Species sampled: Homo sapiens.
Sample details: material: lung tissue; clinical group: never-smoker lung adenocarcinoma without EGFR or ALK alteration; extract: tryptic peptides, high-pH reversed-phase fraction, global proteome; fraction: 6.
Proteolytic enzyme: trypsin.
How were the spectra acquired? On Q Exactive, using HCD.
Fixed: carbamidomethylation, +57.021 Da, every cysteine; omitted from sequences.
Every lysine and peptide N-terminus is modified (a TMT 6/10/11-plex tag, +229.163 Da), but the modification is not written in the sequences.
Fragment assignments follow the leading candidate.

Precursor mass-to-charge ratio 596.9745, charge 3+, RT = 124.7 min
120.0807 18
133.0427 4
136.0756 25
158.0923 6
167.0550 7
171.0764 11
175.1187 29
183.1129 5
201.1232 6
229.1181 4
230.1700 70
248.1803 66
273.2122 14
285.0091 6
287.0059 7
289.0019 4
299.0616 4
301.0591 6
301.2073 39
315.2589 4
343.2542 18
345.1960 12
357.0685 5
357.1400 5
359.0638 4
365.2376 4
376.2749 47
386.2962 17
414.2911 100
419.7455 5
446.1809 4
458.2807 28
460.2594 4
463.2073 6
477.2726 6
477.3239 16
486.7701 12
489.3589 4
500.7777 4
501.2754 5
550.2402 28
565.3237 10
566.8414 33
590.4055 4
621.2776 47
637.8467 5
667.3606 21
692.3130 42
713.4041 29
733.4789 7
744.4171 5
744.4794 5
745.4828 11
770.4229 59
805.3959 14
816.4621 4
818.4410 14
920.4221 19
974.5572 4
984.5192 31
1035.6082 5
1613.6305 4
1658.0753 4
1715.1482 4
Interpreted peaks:
414.29,b2
230.17,whole tag
770.42,b6
621.28,y6
692.31,y7
301.21,b1
984.52,b8
175.12,y1
713.40,b5
550.24,y5
920.42,y9
386.30,a2
273.21,a1
805.40,y8
158.09,y1-NH3
201.12,int DL-CO
463.21,y4
357.14,int PSDG
446.18,y4-NH3
229.12,int DL
133.04,Imm-C(cam)
Possible identities:
* AIPSDGVDLAASCGAR: secure
Modifications: only the fixed ones; Formula: C71[13C]4H126N21[15N]O26S; Monoisotopic mass: 1787.9039 Da; Precursor error: -1.2 ppm; Intensity explained: 55%; Bond coverage: 11 of 15; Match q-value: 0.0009